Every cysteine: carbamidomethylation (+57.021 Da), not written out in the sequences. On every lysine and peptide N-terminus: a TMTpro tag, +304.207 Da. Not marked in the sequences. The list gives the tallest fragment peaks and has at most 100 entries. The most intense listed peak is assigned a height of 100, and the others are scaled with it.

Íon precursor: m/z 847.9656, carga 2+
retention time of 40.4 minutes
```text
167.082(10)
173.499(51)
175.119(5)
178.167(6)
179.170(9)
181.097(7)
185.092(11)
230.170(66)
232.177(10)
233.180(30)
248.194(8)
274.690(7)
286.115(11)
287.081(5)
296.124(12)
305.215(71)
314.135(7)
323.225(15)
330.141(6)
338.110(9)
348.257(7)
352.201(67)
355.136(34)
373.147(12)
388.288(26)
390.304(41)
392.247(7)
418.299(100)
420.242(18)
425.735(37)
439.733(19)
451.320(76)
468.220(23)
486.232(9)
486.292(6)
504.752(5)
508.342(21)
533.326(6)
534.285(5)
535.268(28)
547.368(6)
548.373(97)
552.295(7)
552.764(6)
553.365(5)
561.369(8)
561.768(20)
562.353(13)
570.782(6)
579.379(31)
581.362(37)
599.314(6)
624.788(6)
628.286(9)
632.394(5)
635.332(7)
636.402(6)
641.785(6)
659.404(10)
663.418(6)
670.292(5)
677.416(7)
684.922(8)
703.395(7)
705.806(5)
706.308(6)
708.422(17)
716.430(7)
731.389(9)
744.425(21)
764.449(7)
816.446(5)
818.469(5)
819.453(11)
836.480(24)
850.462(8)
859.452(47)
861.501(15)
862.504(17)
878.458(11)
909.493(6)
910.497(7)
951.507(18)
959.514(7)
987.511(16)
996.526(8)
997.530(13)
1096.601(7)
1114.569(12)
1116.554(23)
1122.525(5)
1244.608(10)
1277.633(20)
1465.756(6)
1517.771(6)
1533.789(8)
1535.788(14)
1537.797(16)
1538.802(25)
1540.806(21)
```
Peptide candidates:
1) LYYDQEQK (very strong)
PTMs: only the fixed ones | Chemical formula: C65[13C]14H121N13[15N]4O23 | Theoretical neutral mass: 1693.9172 Da | Error: -0.3 ppm | Explained intensity: 37% | Cleavages seen: 7 of 7 | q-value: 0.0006 | Order not shown by the fragments: none
Interpreted peaks: 451.320 y1, 579.379 y2, 708.422 y3, 836.480 y4, 951.507 y5, 1114.569 y6, 1277.633 y7, 418.299 b1, 581.362 b2, 744.425 b3, 859.452 b4, 987.511 b5, 1116.554 b6, 1244.608 b7, 561.369 y2-H2O, 562.353 y2-NH3, 818.469 y4-H2O, 819.453 y4-NH3, 390.304 a1, 553.365 a2, 716.430 a3, 959.514 a5, 305.215 intact tag

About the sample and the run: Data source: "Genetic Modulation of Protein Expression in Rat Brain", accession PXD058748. The analysed material came from Rattus norvegicus. Experimental condition: material: whole brain. The protein sample was treated with trypsin for digestion. Tandem mass spectra were obtained on Orbitrap Fusion by means of HCD fragmentation.